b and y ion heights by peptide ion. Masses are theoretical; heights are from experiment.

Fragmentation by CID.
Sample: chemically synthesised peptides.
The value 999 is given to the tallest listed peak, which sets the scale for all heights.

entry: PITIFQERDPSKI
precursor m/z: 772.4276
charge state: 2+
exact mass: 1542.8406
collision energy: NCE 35
| m/z | Height | Annotation |
| :-: | :-: | :-: |
| 260.197 | 20 | y2 |
| 312.192 | 70 | b3 |
| 425.276 | 20 | b4 |
| 444.282 | 360 | y4 |
| 486.759 | 20 | y8++ |
| 550.790 | 20 | b9++ |
| 559.309 | 30 | y5 |
| 572.344 | 40 | b5 |
| 599.317 | 60 | b10++ |
| 616.835 | 40 | y10++ |
| 642.833 | 60 | b11++ |
| 667.359 | 849 | y11++ |
| 700.403 | 90 | b6 |
| 706.880 | 619 | b12++ |
| 715.410 | 609 | y6 |
| 723.901 | 120 | y12++ |
| 829.445 | 60 | b7 |
| 844.452 | 60 | y7 |
| 972.511 | 100 | y8 |
| 985.547 | 70 | b8 |
| 1100.573 | 999 | b9 |
| 1119.579 | 200 | y9 |
| 1197.626 | 10 | b10 |
| 1232.663 | 50 | y10 |
| 1284.658 | 110 | b11 |
| 1333.711 | 70 | y11 |

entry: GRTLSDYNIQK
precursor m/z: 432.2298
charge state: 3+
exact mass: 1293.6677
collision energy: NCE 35
| m/z | Height | Annotation |
| :-: | :-: | :-: |
| 147.113 | 350 | y1 |
| 194.631 | 20 | y3++ |
| 214.130 | 60 | b2 |
| 214.634 | 60 | b4++ |
| 251.653 | 70 | y4++ |
| 258.150 | 300 | b5++ |
| 275.171 | 150 | y2 |
| 315.178 | 360 | b3 |
| 333.184 | 460 | y5++ |
| 388.255 | 569 | y3 |
| 390.698 | 370 | y6++ |
| 397.196 | 879 | b7++ |
| 428.262 | 20 | b4 |
| 454.217 | 360 | b8++ |
| 490.756 | 10 | y8++ |
| 502.298 | 999 | y4 |
| 510.759 | 350 | b9++ |
| 515.294 | 290 | b5 |
| 541.280 | 70 | y9++ |
| 574.788 | 989 | b10++ |
| 630.321 | 310 | b6 |
| 665.362 | 300 | y5 |
| 780.389 | 140 | y6 |
| 793.384 | 50 | b7 |
| 867.421 | 40 | y7 |
| 907.427 | 50 | b8 |
| 1020.511 | 10 | b9 |

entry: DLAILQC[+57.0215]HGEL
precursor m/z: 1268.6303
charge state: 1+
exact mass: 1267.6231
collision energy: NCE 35
| m/z | Height | Annotation |
| :-: | :-: | :-: |
| 413.239 | 20 | b4 |
| 455.225 | 90 | y4 |
| 526.324 | 40 | b5 |
| 615.255 | 160 | y5 |
| 654.382 | 30 | b6 |
| 743.314 | 70 | y6 |
| 814.413 | 80 | b7 |
| 856.398 | 290 | y7 |
| 951.472 | 290 | b8 |
| 969.482 | 180 | y8 |
| 1008.493 | 250 | b9 |
| 1040.519 | 170 | y9 |
| 1137.536 | 999 | b10 |
| 1153.603 | 310 | y10 |

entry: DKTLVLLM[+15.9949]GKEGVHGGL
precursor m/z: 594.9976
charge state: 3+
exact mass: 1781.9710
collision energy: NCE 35
| m/z | Height | Annotation |
| :-: | :-: | :-: |
| 229.634 | 40 | b4++ |
| 244.129 | 80 | b2 |
| 246.145 | 20 | y3 |
| 279.168 | 10 | b5++ |
| 334.672 | 10 | y7++ |
| 345.177 | 40 | b3 |
| 383.204 | 50 | y4 |
| 398.719 | 20 | y8++ |
| 427.230 | 60 | y9++ |
| 458.261 | 60 | b4 |
| 482.272 | 100 | y5 |
| 494.281 | 20 | b9++ |
| 500.748 | 60 | y10++ |
| 539.294 | 130 | y6 |
| 557.329 | 350 | b5 |
| 558.328 | 90 | b10++ |
| 613.832 | 120 | y12++ |
| 622.850 | 20 | b11++ |
| 651.360 | 30 | b12++ |
| 663.366 | 290 | y13++ |
| 668.336 | 160 | y7 |
| 670.413 | 100 | b6 |
| 700.895 | 70 | b13++ |
| 719.908 | 440 | y14++ |
| 769.424 | 260 | b14++ |
| 770.432 | 999 | y15++ |
| 783.497 | 70 | b7 |
| 796.431 | 60 | y8 |
| 797.935 | 90 | b15++ |
| 826.445 | 410 | b16++ |
| 834.479 | 70 | y16++ |
| 853.453 | 70 | y9 |
| 930.533 | 20 | b8 |
| 1000.488 | 40 | y10 |
| 1113.572 | 20 | y11 |
| 1226.656 | 10 | y12 |

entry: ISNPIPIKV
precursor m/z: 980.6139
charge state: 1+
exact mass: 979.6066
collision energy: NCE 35
| m/z | Height | Annotation |
| :-: | :-: | :-: |
| 359.265 | 10 | y3 |
| 412.219 | 80 | b4 |
| 456.318 | 999 | y4 |
| 525.303 | 110 | b5 |
| 569.402 | 30 | y5 |
| 622.356 | 30 | b6 |
| 666.455 | 430 | y6 |
| 735.440 | 130 | b7 |
| 780.498 | 160 | y7 |
| 863.535 | 50 | b8 |
| 867.530 | 40 | y8 |

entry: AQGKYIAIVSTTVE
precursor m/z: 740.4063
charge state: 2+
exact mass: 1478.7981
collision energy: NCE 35
| m/z | Height | Annotation |
| :-: | :-: | :-: |
| 247.129 | 50 | y2 |
| 348.177 | 60 | y3 |
| 385.219 | 30 | b4 |
| 423.248 | 10 | b8++ |
| 449.224 | 40 | y4 |
| 472.782 | 30 | b9++ |
| 516.298 | 70 | b10++ |
| 536.256 | 170 | y5 |
| 548.283 | 60 | b5 |
| 566.822 | 80 | b11++ |
| 612.348 | 20 | y11++ |
| 617.346 | 130 | b12++ |
| 635.325 | 859 | y6 |
| 640.858 | 70 | y12++ |
| 661.367 | 390 | b6 |
| 666.880 | 270 | b13++ |
| 704.888 | 60 | y13++ |
| 732.404 | 220 | b7 |
| 748.409 | 80 | y7 |
| 819.446 | 280 | y8 |
| 845.488 | 999 | b8 |
| 932.530 | 60 | y9 |
| 944.556 | 529 | b9 |
| 1031.588 | 100 | b10 |
| 1095.593 | 30 | y10 |
| 1132.636 | 230 | b11 |
| 1233.684 | 120 | b12 |
| 1280.710 | 90 | y12 |
| 1332.752 | 20 | b13 |

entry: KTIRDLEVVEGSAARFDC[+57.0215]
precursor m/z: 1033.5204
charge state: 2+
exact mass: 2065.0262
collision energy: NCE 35
| m/z | Height | Annotation |
| :-: | :-: | :-: |
| 499.335 | 10 | b4 |
| 614.362 | 40 | b5 |
| 813.452 | 20 | b15++ |
| 856.489 | 50 | b7 |
| 883.373 | 90 | y8 |
| 886.986 | 20 | b16++ |
| 918.949 | 10 | y16++ |
| 944.500 | 999 | b17++ |
| 955.557 | 10 | b8 |
| 969.473 | 20 | y17++ |
| 1012.415 | 20 | y9 |
| 1054.625 | 10 | b9 |
| 1111.484 | 20 | y10 |
| 1183.668 | 100 | b10 |
| 1210.552 | 50 | y11 |
| 1452.679 | 60 | y13 |
| 1567.706 | 20 | y14 |

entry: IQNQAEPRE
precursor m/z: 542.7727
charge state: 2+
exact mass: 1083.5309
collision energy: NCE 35
| m/z | Height | Annotation |
| :-: | :-: | :-: |
| 242.150 | 320 | b2 |
| 304.162 | 30 | y2 |
| 356.193 | 60 | b3 |
| 401.214 | 999 | y3 |
| 422.201 | 60 | y7++ |
| 469.246 | 130 | b8++ |
| 484.251 | 120 | b4 |
| 486.231 | 150 | y8++ |
| 530.257 | 280 | y4 |
| 555.289 | 120 | b5 |
| 601.294 | 300 | y5 |
| 684.331 | 360 | b6 |
| 729.353 | 120 | y6 |
| 843.396 | 859 | y7 |

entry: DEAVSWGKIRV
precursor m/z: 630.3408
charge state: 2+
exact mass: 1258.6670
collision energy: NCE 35
| m/z | Height | Annotation |
| :-: | :-: | :-: |
| 245.077 | 151 | b2 |
| 274.187 | 58 | y2 |
| 286.698 | 23 | y5++ |
| 316.114 | 209 | b3 |
| 379.737 | 12 | y6++ |
| 387.271 | 105 | y3 |
| 415.182 | 81 | b4 |
| 423.253 | 93 | y7++ |
| 437.209 | 12 | b8++ |
| 472.787 | 151 | y8++ |
| 493.751 | 23 | b9++ |
| 502.214 | 58 | b5 |
| 508.306 | 349 | y9++ |
| 515.366 | 174 | y4 |
| 571.801 | 999 | b10++ |
| 572.388 | 976 | y5 |
| 688.294 | 46 | b6 |
| 745.315 | 35 | b7 |
| 758.467 | 209 | y6 |
| 845.499 | 558 | y7 |
| 873.410 | 35 | b8 |
| 944.568 | 81 | y8 |
| 986.494 | 58 | b9 |
| 1015.605 | 105 | y9 |
| 1142.595 | 23 | b10 |

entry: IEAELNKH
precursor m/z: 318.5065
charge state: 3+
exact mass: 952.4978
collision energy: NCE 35
| m/z | Height | Annotation |
| :-: | :-: | :-: |
| 156.077 | 50 | y1 |
| 243.134 | 210 | b2 |
| 256.153 | 80 | y4++ |
| 284.172 | 10 | y2 |
| 356.193 | 869 | y6++ |
| 398.215 | 20 | y3 |
| 420.714 | 999 | y7++ |
| 443.214 | 20 | b4 |
| 511.299 | 30 | y4 |

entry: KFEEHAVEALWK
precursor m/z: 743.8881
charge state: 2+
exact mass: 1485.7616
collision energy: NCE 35
| m/z | Height | Annotation |
| :-: | :-: | :-: |
| 276.171 | 50 | b2 |
| 333.192 | 470 | y2 |
| 371.680 | 50 | b6++ |
| 405.213 | 120 | b3 |
| 421.214 | 20 | b7++ |
| 446.276 | 150 | y3 |
| 477.264 | 70 | y8++ |
| 485.735 | 30 | b8++ |
| 517.313 | 619 | y4 |
| 521.254 | 290 | b9++ |
| 534.256 | 160 | b4 |
| 541.785 | 80 | y9++ |
| 577.796 | 340 | b10++ |
| 606.306 | 70 | y10++ |
| 646.356 | 360 | y5 |
| 671.315 | 989 | b5 |
| 679.841 | 979 | y11++ |
| 816.461 | 559 | y7 |
| 841.420 | 290 | b7 |
| 953.520 | 689 | y8 |
| 970.463 | 460 | b8 |
| 1041.500 | 280 | b9 |
| 1082.563 | 380 | y9 |
| 1154.584 | 999 | b10 |
| 1211.605 | 350 | y10 |
| 1340.663 | 360 | b11 |
| 1358.674 | 240 | y11 |

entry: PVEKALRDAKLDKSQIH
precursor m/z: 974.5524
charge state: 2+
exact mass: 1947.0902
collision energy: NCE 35
| m/z | Height | Annotation |
| :-: | :-: | :-: |
| 484.251 | 40 | y4 |
| 612.346 | 150 | y5 |
| 638.387 | 10 | b6 |
| 668.883 | 30 | b12++ |
| 727.373 | 50 | y6 |
| 732.930 | 40 | b13++ |
| 776.446 | 20 | b14++ |
| 794.488 | 40 | b7 |
| 811.970 | 80 | y14++ |
| 840.457 | 180 | y7 |
| 876.492 | 10 | y15++ |
| 897.018 | 999 | b16++ |
| 909.515 | 180 | b8 |
| 980.552 | 30 | b9 |
| 1039.589 | 100 | y9 |
| 1108.647 | 90 | b10 |
| 1154.616 | 20 | y10 |
| 1221.731 | 70 | b11 |
| 1336.758 | 330 | b12 |
| 1464.853 | 80 | b13 |
| 1494.839 | 10 | y13 |
| 1551.885 | 10 | b14 |
| 1679.944 | 20 | b15 |
| 1793.028 | 20 | b16 |

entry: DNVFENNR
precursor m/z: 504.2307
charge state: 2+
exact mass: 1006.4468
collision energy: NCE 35
| m/z | Height | Annotation |
| :-: | :-: | :-: |
| 175.119 | 20 | y1 |
| 230.077 | 300 | b2 |
| 289.162 | 20 | y2 |
| 329.146 | 290 | b3 |
| 340.162 | 10 | y5++ |
| 389.696 | 60 | y6++ |
| 403.205 | 150 | y3 |
| 446.717 | 20 | y7++ |
| 476.214 | 110 | b4 |
| 532.247 | 330 | y4 |
| 605.257 | 50 | b5 |
| 679.316 | 999 | y5 |
| 719.299 | 10 | b6 |
| 778.384 | 180 | y6 |
| 833.342 | 10 | b7 |

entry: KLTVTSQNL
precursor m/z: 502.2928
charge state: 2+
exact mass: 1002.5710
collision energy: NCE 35
| m/z | Height | Annotation |
| :-: | :-: | :-: |
| 221.655 | 11 | b4++ |
| 242.186 | 166 | b2 |
| 246.145 | 289 | y2 |
| 272.179 | 44 | b5++ |
| 315.695 | 44 | b6++ |
| 343.234 | 266 | b3 |
| 374.203 | 133 | y3 |
| 379.724 | 67 | b7++ |
| 436.745 | 666 | b8++ |
| 442.302 | 999 | b4 |
| 461.235 | 500 | y4 |
| 543.350 | 733 | b5 |
| 562.283 | 788 | y5 |
| 630.382 | 189 | b6 |
| 661.352 | 266 | y6 |
| 758.441 | 644 | b7 |
| 762.399 | 189 | y7 |
| 872.484 | 544 | b8 |
| 875.483 | 33 | y8 |